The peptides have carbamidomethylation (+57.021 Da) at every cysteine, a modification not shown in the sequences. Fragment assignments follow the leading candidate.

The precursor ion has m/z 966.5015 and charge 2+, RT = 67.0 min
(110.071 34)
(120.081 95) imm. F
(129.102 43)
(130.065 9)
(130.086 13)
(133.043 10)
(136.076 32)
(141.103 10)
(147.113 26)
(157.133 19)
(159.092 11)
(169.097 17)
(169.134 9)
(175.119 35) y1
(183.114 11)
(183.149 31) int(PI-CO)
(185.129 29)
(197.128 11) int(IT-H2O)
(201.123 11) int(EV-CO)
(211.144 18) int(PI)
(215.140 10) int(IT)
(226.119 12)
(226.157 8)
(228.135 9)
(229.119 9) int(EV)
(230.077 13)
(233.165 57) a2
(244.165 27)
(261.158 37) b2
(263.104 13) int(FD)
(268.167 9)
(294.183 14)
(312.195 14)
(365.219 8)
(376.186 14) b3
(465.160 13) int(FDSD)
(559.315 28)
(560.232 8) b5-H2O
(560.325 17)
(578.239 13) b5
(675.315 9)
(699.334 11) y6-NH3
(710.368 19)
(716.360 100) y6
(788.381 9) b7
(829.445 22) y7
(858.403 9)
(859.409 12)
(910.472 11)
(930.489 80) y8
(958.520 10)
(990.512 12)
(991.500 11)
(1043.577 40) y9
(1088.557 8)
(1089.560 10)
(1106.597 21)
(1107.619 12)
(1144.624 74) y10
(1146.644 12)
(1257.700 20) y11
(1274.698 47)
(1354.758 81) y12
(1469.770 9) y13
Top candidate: LFDSDPITITIPEEVSR, 0.99
Mods: none; Chemical formula: C86H138N20O30; Precursor mass error: -0.2 ppm; Matched intensity: 56%; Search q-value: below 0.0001; Measured neutral mass: 1930.988 Da; Residues whose order the peaks leave open: L1-F2, P12-S16

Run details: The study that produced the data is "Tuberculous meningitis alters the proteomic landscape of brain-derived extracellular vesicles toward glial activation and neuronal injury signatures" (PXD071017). This sample is of Oryctolagus cuniculus origin. Sample conditions: material: brain-derived extracellular vesicles. The peptides result from digestion with trypsin. Tandem mass spectra were obtained on Orbitrap Exploris 240.